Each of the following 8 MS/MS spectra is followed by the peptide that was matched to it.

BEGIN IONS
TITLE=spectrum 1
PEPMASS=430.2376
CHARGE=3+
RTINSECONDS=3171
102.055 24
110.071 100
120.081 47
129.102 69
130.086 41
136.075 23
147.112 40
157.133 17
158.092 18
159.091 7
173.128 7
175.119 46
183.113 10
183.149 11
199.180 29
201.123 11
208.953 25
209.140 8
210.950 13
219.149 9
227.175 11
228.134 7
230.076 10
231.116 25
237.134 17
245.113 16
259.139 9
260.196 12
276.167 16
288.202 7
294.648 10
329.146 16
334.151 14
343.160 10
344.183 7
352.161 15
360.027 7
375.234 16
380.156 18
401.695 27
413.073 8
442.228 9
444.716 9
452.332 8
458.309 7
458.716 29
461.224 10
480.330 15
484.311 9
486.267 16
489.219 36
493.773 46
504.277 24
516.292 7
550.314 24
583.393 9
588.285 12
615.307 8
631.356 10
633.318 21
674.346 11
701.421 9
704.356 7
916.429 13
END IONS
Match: HVDHVVDNLIK
Match probability: 0.99
Mods: none
Formula: C57H93N17O17
Mass error: -2.0 ppm
Share of listed intensity explained: 44%
Bond coverage: 9 of 10
Protein match: DNA topoisomerase 2 (Top2, P15348)
Position in protein: 306-316
Species: Drosophila melanogaster
Observed mass: 1287.691 Da
Ion assignments: 147.11 -> y(1), 260.20 -> y(2), 701.42 -> y(6), 237.13 -> b(2), 352.16 -> b(3), 489.22 -> b(4), 245.11 -> b(4)++, 588.29 -> b(5), 294.65 -> b(5)++, 344.18 -> b(6)++, 401.70 -> b(7)++, 916.43 -> b(8), 458.72 -> b(8)++, 129.10 -> y(1)-H2O, 130.09 -> y(1)-NH3, 334.15 -> b(3)-H2O, 209.14 -> a(2), 461.22 -> a(4), 329.15 -> internal-VDN, 343.16 -> internal-DNL, 442.23 -> internal-VDNL, 110.07 -> imm. H

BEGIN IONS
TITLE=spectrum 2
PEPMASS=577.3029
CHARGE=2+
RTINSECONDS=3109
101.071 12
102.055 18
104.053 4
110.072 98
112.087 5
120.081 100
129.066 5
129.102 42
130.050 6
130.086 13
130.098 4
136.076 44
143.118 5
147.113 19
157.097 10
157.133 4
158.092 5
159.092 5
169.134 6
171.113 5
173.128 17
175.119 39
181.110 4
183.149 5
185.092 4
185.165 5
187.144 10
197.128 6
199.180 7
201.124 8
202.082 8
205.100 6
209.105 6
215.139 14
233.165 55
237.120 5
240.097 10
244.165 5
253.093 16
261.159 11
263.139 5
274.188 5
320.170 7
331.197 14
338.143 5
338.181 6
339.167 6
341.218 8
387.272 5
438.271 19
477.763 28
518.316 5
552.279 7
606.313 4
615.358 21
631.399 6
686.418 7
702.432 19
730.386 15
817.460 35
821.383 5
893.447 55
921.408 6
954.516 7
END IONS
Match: FIYDNNLVR
Match probability: 0.99
Mods: none
Formula: C53H80N14O15
Mass error: -1.3 ppm
Share of listed intensity explained: 38%
Bond coverage: 6 of 8
Protein match: Rough deal protein (rod, O96695)
Position in protein: 512-520
Species: Drosophila melanogaster
Observed mass: 1152.591 Da
Ion assignments: 175.12 -> y(1), 274.19 -> y(2), 387.27 -> y(3), 615.36 -> y(5), 730.39 -> y(6), 893.45 -> y(7), 261.16 -> b(2), 158.09 -> y(1)-NH3, 233.17 -> a(2), 112.09 -> imm. R-NH3, 120.08 -> imm. F, 136.08 -> imm. Y

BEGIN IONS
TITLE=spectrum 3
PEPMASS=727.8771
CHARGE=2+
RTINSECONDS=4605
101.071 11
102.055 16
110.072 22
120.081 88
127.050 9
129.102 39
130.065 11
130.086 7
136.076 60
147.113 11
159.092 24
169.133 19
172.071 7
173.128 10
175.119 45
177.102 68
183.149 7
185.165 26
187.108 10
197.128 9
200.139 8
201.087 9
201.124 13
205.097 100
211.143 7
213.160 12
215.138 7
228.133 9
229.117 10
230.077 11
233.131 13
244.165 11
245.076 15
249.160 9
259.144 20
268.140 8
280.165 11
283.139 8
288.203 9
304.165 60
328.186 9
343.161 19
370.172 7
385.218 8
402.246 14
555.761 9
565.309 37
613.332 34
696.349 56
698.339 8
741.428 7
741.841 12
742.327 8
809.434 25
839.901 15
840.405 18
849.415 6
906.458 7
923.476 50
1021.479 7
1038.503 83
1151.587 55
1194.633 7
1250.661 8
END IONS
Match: GFVIDNLMYNIR
Match probability: 0.99
Mods: none
Formula: C66H103N17O18S
Mass error: +0.6 ppm
Share of listed intensity explained: 65%
Bond coverage: 10 of 11
Observed mass: 1453.740 Da
Ion assignments: 175.12 -> y(1), 288.20 -> y(2), 402.25 -> y(3), 565.31 -> y(4), 696.35 -> y(5), 809.43 -> y(6), 923.48 -> y(7), 1038.50 -> y(8), 1151.59 -> y(9), 1250.66 -> y(10), 205.10 -> b(2), 304.17 -> b(3), 385.22 -> y(3)-NH3, 1021.48 -> y(8)-NH3, 177.10 -> a(2), 185.17 -> internal-VI-CO, 200.14 -> internal-NL-CO, 201.12 -> internal-ID-CO, 213.16 -> internal-VI, 228.13 -> internal-NL, 229.12 -> internal-ID, 230.08 -> internal-DN, 328.19 -> internal-VID, 343.16 -> internal-IDN, 120.08 -> imm. F, 136.08 -> imm. Y

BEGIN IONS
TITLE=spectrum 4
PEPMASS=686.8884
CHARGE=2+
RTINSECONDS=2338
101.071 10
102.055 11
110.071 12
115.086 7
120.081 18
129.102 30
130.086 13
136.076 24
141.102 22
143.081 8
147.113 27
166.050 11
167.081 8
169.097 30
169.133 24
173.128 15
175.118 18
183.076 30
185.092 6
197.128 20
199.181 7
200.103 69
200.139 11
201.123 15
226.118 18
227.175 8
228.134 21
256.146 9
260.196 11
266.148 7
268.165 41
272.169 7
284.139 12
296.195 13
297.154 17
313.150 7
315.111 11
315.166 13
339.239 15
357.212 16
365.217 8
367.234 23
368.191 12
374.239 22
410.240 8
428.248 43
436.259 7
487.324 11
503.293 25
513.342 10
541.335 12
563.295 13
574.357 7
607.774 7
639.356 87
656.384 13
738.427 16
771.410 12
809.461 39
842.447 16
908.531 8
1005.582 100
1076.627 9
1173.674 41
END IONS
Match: AQPAPVAVPQAAPR
Match probability: 0.99
Mods: none
Formula: C61H101N19O17
Mass error: -0.0 ppm
Share of listed intensity explained: 47%
Bond coverage: 9 of 13
Protein match: Survival of motor neuron-related-splicing factor 30 (Tdrd3, Q9VUH8)
Position in protein: 706-719
Species: Drosophila melanogaster
Observed mass: 1371.762 Da
Ion assignments: 175.12 -> y(1), 272.17 -> y(2), 639.36 -> y(6), 738.43 -> y(7), 809.46 -> y(8), 908.53 -> y(9), 1005.58 -> y(10), 503.29 -> y(10)++, 1076.63 -> y(11), 1173.67 -> y(12), 200.10 -> b(2), 297.15 -> b(3), 368.19 -> b(4), 183.08 -> b(2)-NH3, 266.15 -> internal-PAP, 268.17 -> internal-APV, 365.22 -> internal-PAPV, 367.23 -> internal-PVAV, 101.07 -> imm. Q

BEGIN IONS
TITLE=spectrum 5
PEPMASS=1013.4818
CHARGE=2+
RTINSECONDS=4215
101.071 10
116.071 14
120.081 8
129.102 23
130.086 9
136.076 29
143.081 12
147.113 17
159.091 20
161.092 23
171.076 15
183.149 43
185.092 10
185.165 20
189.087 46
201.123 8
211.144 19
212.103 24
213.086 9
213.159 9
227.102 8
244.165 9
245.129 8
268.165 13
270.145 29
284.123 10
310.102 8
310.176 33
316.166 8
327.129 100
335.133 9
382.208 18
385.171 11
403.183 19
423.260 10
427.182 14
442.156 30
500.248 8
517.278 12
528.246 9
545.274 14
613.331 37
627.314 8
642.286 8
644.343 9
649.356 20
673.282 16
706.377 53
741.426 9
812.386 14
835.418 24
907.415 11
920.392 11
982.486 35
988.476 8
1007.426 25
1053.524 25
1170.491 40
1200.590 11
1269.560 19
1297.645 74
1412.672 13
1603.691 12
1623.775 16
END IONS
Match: STVDPNDPFAFEGPEIYK
Match probability: 0.90
Mods: none
Formula: C93H132N20O31
Mass error: +6.1 ppm
Share of listed intensity explained: 64%
Bond coverage: 13 of 17
Protein match: Nucleosome assembly protein NAP-1 (Nap1, Q24150)
Position in protein: 213-230
Species: Drosophila melanogaster
Observed mass: 2024.949 Da
Ion assignments: 147.11 -> y(1), 310.18 -> y(2), 423.26 -> y(3), 649.36 -> y(5), 706.38 -> y(6), 835.42 -> y(7), 982.49 -> y(8), 1053.52 -> y(9), 1200.59 -> y(10), 1297.65 -> y(11), 1412.67 -> y(12), 1623.78 -> y(14), 812.39 -> y(14)++, 189.09 -> b(2), 403.18 -> b(4), 1603.69 -> b(15), 129.10 -> y(1)-H2O, 130.09 -> y(1)-NH3, 171.08 -> b(2)-H2O, 270.15 -> b(3)-H2O, 385.17 -> b(4)-H2O, 161.09 -> a(2), 185.09 -> internal-DP-CO, 201.12 -> internal-TV, 212.10 -> internal-PN, 213.09 -> internal-DP, 227.10 -> internal-PE, 245.13 -> internal-PF, 284.12 -> internal-EGP, 316.17 -> internal-PFA, 327.13 -> internal-DPN, 442.16 -> internal-DPND, 642.29 -> internal-PNDPFA, 120.08 -> imm. F, 136.08 -> imm. Y

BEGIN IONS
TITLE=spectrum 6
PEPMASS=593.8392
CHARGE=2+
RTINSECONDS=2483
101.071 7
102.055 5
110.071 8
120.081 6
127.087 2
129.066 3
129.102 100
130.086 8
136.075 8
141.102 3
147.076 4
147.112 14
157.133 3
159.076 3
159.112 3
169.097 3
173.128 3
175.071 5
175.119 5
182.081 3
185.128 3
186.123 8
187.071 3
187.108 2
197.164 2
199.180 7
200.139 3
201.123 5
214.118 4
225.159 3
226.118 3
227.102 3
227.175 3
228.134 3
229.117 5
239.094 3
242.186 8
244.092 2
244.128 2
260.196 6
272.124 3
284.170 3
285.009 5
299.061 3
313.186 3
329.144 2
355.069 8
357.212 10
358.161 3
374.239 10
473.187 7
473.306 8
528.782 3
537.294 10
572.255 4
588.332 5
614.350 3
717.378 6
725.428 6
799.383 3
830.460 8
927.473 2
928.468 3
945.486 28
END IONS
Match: LKDLEDVNLK
Match probability: 0.99
Mods: none
Formula: C52H91N13O18
Mass error: +2.8 ppm
Share of listed intensity explained: 59%
Bond coverage: 9 of 9
Observed mass: 1185.664 Da
Ion assignments: 147.11 -> y(1), 260.20 -> y(2), 374.24 -> y(3), 473.31 -> y(4), 588.33 -> y(5), 717.38 -> y(6), 830.46 -> y(7), 945.49 -> y(8), 537.29 -> y(9)++, 242.19 -> b(2), 357.21 -> b(3), 927.47 -> b(8), 129.10 -> y(1)-H2O, 130.09 -> y(1)-NH3, 528.78 -> y(9)-NH3++, 225.16 -> b(2)-NH3, 329.14 -> internal-DVN, 358.16 -> internal-DLE, 473.19 -> internal-DLED, 102.06 -> imm. E

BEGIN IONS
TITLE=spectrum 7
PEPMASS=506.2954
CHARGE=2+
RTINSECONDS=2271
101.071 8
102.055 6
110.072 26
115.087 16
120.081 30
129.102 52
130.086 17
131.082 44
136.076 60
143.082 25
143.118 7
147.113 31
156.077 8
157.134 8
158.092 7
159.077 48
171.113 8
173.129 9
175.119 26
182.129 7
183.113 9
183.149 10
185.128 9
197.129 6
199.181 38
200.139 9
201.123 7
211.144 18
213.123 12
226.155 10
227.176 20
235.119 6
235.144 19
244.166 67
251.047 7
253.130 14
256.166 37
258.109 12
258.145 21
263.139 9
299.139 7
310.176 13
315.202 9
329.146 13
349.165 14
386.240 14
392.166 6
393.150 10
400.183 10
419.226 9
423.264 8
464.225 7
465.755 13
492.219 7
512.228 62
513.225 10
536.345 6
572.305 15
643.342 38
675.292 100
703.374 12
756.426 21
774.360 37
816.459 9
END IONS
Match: AALLAADAAPK
Match probability: 0.99
Mods: none
Formula: C45H78N12O14
Mass error: +0.2 ppm
Share of listed intensity explained: 31%
Bond coverage: 8 of 10
Protein match: Ribosomal L1 domain-containing protein CG13096 (CG13096, Q9VLK2)
Position in protein: 573-583
Species: Drosophila melanogaster
Observed mass: 1010.576 Da
Ion assignments: 147.11 -> y(1), 244.17 -> y(2), 315.20 -> y(3), 386.24 -> y(4), 572.31 -> y(6), 643.34 -> y(7), 756.43 -> y(8), 143.08 -> b(2), 256.17 -> b(3), 129.10 -> y(1)-H2O, 130.09 -> y(1)-NH3, 226.16 -> y(2)-H2O, 115.09 -> a(2), 258.11 -> internal-AAD, 329.15 -> internal-AADA

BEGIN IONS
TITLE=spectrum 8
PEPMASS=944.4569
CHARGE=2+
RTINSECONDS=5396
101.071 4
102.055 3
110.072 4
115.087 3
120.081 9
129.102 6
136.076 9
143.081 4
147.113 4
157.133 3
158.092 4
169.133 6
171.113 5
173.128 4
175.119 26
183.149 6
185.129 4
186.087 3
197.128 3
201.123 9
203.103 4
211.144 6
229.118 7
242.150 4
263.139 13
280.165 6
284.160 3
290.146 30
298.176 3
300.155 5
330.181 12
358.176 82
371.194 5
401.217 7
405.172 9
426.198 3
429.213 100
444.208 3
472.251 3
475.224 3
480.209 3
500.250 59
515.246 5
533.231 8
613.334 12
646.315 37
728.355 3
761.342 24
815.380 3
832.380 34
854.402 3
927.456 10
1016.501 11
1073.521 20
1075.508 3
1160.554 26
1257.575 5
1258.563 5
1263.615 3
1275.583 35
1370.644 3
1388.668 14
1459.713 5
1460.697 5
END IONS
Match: [Gln->pyro-Glu]-QFVAALDSGALADLQDDR
Match probability: 0.99
Mods: cyclisation to pyroglutamate on the N-terminus
Formula: C81H126N22O30
Mass error: -0.9 ppm
Share of listed intensity explained: 85%
Bond coverage: 14 of 17
Protein match: Transient receptor potential cation channel protein painless (pain, Q9W0Y6)
Position in protein: 26-43
Species: Drosophila melanogaster
Observed mass: 1886.899 Da
Ion assignments: 175.12 -> y(1), 290.15 -> y(2), 405.17 -> y(3), 533.23 -> y(4), 646.32 -> y(5), 761.34 -> y(6), 832.38 -> y(7), 1016.50 -> y(9), 1073.52 -> y(10), 1160.55 -> y(11), 1275.58 -> y(12), 1388.67 -> y(13), 1459.71 -> y(14), 358.18 -> b(3), 429.21 -> b(4), 500.25 -> b(5), 613.33 -> b(6), 728.36 -> b(7), 158.09 -> y(1)-NH3, 927.46 -> y(8)-H2O, 1257.58 -> y(12)-H2O, 1258.56 -> y(12)-NH3, 1370.64 -> y(13)-H2O, 854.40 -> b(9)-H2O, 330.18 -> a(3), 401.22 -> a(4), 115.09 -> internal-AA-CO, 143.08 -> internal-AA, 157.13 -> internal-AL-CO, 171.11 -> internal-VA, 185.13 -> internal-AL, 201.12 -> internal-LD-CO, 229.12 -> internal-LD, 242.15 -> internal-LQ, 300.16 -> internal-ALD, 371.19 -> internal-AALD, 101.07 -> imm. Q, 120.08 -> imm. F

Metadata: Sample from Drosophila melanogaster. Peptides were generated by digestion with trypsin. Instrument: Q Exactive, HCD.